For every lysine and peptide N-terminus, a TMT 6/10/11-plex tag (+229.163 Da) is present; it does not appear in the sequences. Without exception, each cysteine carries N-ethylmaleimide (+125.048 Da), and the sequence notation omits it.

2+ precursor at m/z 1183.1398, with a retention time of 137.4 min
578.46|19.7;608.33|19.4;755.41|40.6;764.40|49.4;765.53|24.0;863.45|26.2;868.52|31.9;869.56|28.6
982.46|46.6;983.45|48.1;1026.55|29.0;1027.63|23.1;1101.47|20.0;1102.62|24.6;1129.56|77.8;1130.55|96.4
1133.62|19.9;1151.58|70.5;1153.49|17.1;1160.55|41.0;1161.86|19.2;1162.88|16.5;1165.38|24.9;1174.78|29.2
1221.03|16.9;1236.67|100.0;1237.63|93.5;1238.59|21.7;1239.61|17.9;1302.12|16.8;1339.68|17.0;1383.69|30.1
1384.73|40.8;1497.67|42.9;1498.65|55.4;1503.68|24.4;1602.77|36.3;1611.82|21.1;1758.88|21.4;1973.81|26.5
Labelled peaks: 578.46 = y3; 764.40 = y4; 863.45 = y5; 1026.55 = y6; 1236.67 = y8; 1383.69 = y9; 1497.67 = y10; 608.33 = b3; 755.41 = b4; 868.52 = b5; 982.46 = b6; 1129.56 = b7; 1339.68 = b9; 765.53 = y4 iso1; 1027.63 = y6 iso1; 1237.63 = y8 iso1
Top hit: YSQFINFPIYVWS[Formyl]SK
Estimated probability: 50%
Could also be: YSQFINFPIYVWSS[Formyl]K, 40%
Localization is not certain.
From protein: Endoplasmin (Hsp90b1, P08113)
Position in protein: 271-285
Protein's organism: Mus musculus

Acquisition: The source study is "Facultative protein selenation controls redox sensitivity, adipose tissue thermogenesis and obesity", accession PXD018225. Biological source: Mus musculus. Digested with trypsin. Spectra were recorded on LTQ Orbitrap Velos using CID fragmentation. Expect fragment mass errors of up to 0.5 m/z.